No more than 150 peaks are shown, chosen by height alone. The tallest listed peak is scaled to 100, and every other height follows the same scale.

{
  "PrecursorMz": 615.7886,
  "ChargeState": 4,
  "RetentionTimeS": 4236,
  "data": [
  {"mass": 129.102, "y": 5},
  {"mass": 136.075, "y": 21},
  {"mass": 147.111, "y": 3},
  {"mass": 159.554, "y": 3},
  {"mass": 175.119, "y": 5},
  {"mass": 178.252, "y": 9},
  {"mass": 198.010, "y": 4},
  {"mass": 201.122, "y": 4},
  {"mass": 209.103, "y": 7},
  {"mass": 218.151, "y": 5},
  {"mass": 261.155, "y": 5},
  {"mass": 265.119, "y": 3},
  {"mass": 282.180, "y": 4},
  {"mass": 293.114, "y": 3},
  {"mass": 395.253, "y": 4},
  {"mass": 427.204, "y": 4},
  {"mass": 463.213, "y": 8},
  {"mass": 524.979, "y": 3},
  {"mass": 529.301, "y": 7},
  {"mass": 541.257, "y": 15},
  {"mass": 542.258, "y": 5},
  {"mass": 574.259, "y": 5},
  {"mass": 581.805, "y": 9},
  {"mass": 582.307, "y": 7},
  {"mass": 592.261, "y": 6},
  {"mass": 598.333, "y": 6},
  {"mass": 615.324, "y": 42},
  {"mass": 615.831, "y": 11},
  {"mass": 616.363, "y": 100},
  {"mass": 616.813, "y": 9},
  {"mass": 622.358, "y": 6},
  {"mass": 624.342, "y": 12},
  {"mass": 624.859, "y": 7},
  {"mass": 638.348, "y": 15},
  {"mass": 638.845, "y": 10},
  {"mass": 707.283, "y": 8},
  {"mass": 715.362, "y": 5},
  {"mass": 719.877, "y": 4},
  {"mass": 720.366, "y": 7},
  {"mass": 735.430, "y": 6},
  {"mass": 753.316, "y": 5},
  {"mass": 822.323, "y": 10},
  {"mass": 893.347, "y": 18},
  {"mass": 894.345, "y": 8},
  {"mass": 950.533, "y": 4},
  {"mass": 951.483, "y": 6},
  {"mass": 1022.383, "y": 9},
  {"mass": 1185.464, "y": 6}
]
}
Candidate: HAFANPDKPALIYEADDESDNK
Confidence: 99%
Modifications: none; Elemental formula: C107H158N28O39; Bonds covered: 14 of 21; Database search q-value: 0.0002; Order taken from the database: H1-A2, F3-A4, P6-D7, K8-L11, S19-D20
Peak assignments: 129.10 -> y1-H2O, 136.08 -> imm(Y), 147.11 -> y1, 209.10 -> b2, 261.16 -> y2, 265.12 -> int(YE-CO), 282.18 -> int(PAL), 293.11 -> int(YE), 427.20 -> b4, 463.21 -> y4, 541.26 -> b5, 542.26 -> b5 iso1, 581.81 -> b11++, 582.31 -> b11++ iso1, 592.26 -> y5, 622.36 -> int(PDKPAL), 638.35 -> b12++, 638.85 -> b12++ iso1, 707.28 -> y6, 719.88 -> b13++, 753.32 -> b7, 822.32 -> y7, 893.35 -> y8, 894.35 -> y8 iso1, 1022.38 -> y9, 1185.46 -> y10

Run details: Conditions of this sample: organism: Saccharomyces cerevisiae. Proteins were subjected to digestion with trypsin. Fragmentation was carried out by HCD.